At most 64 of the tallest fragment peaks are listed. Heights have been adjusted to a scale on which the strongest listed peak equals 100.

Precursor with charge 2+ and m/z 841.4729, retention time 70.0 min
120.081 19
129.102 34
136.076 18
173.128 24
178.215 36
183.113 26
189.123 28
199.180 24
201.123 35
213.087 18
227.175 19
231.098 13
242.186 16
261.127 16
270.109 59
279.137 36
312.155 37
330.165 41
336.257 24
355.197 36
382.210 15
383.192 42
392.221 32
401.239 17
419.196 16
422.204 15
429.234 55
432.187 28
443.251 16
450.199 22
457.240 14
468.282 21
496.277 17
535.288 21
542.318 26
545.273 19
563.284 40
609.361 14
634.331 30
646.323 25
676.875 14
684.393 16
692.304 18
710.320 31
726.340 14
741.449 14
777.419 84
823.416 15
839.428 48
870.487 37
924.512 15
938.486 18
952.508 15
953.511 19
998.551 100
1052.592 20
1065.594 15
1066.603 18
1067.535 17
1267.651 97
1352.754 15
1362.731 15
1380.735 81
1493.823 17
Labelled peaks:
- 173.128: a2
- 183.113: b2-H2O
- 189.123: y2
- 201.123: b2
- 270.109: int. PDG
- 312.155: b3-H2O
- 330.165: b3
- 383.192: int. PDGL
- 401.239: a4
- 429.234: b4
- 443.251: int. TEVI
- 457.240: int. KAEQ
- 496.277: int. PDGLI
- 542.318: b5
- 609.361: int. PDGLIL
- 634.331: b12++
- 684.393: y7
- 741.449: b7
- 870.487: b8
- 998.551: b9
- 1267.651: b12
- 1362.731: b13-H2O
- 1380.735: b13
- 1493.823: b14
Ranking:
* VTEVIKAEQPDGLILG (confidence 99%)
Modified residues: none
Calculated mass: 1680.9298 Da
Intensity explained: 48%
Bonds covered: 10 of 15
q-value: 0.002
Neutral mass: 1680.931 Da
Residues the ladder does not order: V1-T2, K6-A7, P10-G12, L15-G16

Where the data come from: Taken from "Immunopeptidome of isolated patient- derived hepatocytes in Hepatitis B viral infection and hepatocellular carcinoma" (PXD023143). Species: Homo sapiens. Recorded for this sample: extract: HLA-I bound peptides (immunoprecipitation). There was no protease digestion in this experiment. Spectra from Orbitrap Fusion Lumos, fragmentation method HCD.